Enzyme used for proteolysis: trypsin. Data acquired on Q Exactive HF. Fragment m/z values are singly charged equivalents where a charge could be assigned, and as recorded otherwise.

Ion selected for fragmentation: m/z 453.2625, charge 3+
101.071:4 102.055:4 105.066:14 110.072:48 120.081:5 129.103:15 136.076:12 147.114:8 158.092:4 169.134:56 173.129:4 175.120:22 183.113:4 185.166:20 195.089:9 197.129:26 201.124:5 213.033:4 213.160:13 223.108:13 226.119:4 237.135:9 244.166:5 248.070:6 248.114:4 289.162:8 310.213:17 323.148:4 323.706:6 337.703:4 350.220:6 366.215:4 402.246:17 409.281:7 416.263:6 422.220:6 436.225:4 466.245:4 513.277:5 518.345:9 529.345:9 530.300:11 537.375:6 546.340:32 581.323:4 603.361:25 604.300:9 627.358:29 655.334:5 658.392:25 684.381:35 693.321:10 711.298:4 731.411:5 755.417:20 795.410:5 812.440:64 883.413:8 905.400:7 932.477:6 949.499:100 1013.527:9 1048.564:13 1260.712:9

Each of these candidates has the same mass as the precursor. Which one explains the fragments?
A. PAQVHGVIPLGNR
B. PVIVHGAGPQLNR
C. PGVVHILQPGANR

PVIVHGAGPQLNR, option B.

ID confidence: high, 99%
Peaks accounted for: Imm-Q at 101.071 | Imm-H at 110.072 | y1-NH3 at 158.092 | a2 at 169.134 | y1 at 175.120 | int VI-CO at 185.166 | int HG at 195.089 | b2 at 197.129 | int VI at 213.160 | int PQ at 226.119 | int VH at 237.135 | y2 at 289.162 | b3 at 310.213 | int HGAG at 323.148 | b7++ at 337.703 | int IVH at 350.220 | b8++ at 366.215 | y3 at 402.246 | b4 at 409.281 | y4-NH3 at 513.277 | a5 at 518.345 | y4 at 530.300 | b5 at 546.340 | y11++ at 581.323 | b6 at 603.361 | y5 at 627.358 | y6 at 684.381 | y7 at 755.417 | y8-NH3 at 795.410 | y8 at 812.440 | y9-NH3 at 932.477 | y9 at 949.499 | y10 at 1048.564 | y12 at 1260.712